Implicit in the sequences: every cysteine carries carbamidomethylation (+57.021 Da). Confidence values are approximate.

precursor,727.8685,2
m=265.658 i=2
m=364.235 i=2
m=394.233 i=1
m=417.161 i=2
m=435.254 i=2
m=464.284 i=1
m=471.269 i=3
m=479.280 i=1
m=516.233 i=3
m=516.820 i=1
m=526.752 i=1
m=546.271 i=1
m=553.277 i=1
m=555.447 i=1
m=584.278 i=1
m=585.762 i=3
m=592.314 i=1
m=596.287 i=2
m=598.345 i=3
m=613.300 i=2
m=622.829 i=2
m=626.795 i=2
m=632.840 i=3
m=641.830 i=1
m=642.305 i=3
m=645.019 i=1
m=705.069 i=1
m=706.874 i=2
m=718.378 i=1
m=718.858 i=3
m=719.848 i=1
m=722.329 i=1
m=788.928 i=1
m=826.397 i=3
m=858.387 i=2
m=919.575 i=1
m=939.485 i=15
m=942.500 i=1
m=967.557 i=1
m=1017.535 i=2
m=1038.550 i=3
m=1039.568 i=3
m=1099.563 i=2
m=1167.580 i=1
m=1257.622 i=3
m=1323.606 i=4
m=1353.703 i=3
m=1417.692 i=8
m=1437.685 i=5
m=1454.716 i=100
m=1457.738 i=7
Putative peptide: TADEVINDKEHAL [almost certain]
PTMs: none | Molecular formula: C61H99N17O24 | Calculated monoisotopic mass: 1453.7049 Da | Explained intensity: 62% | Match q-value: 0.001 | Neutral mass: 1453.722 Da | Order not fixed by the main ion series: T1-A2, N7-D8, K9-H11
What each peak is:
417.161 → b4
516.233 → b5
626.795 → b11²⁺
641.830 → y11²⁺
718.858 → precursor-H2O²⁺
826.397 → y7
858.387 → b8
939.485 → y8
1038.550 → y9
1167.580 → y10
1323.606 → b12
1454.716 → precursor

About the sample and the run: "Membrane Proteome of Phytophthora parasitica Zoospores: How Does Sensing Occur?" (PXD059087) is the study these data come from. The biological source of the sample is Phytophthora nicotianae. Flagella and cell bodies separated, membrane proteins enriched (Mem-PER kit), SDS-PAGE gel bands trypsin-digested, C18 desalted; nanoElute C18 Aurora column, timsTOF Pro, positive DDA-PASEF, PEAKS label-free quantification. The sample: material: zoospore flagella membrane fraction; time: zoospore stage; medium: V8 liquid medium, then 2% water agar for 7 days, zoospores released in water; extract: membrane-enriched (Mem-PER), SDS-PAGE gel band in-gel tryptic digest. Enzyme: trypsin. Instrument used: timsTOF Pro.